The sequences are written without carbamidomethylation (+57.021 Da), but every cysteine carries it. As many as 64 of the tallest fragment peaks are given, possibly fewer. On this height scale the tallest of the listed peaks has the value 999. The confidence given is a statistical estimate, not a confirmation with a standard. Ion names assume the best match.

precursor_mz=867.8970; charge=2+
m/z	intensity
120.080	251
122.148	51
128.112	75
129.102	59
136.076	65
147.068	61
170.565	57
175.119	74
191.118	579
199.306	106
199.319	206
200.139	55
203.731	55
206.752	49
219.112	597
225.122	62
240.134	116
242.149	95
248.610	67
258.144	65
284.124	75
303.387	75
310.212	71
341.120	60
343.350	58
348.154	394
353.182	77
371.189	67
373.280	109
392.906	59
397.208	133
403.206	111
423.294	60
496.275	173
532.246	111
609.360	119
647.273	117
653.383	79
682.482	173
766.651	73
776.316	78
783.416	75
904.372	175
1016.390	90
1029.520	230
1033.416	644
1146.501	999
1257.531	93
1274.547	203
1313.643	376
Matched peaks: y1 at 175.119 | y3 at 403.206 | y4 at 532.246 | y5 at 647.273 | y6 at 776.316 | y7 at 904.372 | y8 at 1033.416 | y9 at 1146.501 | y10 at 1274.547 | b2 at 219.112 | b3 at 348.154 | y8-NH3 at 1016.390 | y10-NH3 at 1257.531 | a2 at 191.118 | internal IQ at 242.149 | internal EIQ-H2O at 353.182 | internal EIQ at 371.189 | imm. F at 120.080
Possible peptides:
1) AFEIQLEQEDENNR | 0.99
Elemental formula: C72H111N21O29
Calculated monoisotopic mass: 1733.7857 Da
Explained intensity: 60%
Cleavages seen: 11 of 13
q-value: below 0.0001
Stretches of unproven order: A1-F2

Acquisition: Sample origin: Schistosoma mansoni. The sample: material: esophageal fragment of adult worm; time: adult, 45 days after mouse infection. The digesting enzyme was trypsin. The experiment used Q Exactive HF as its mass spectrometer.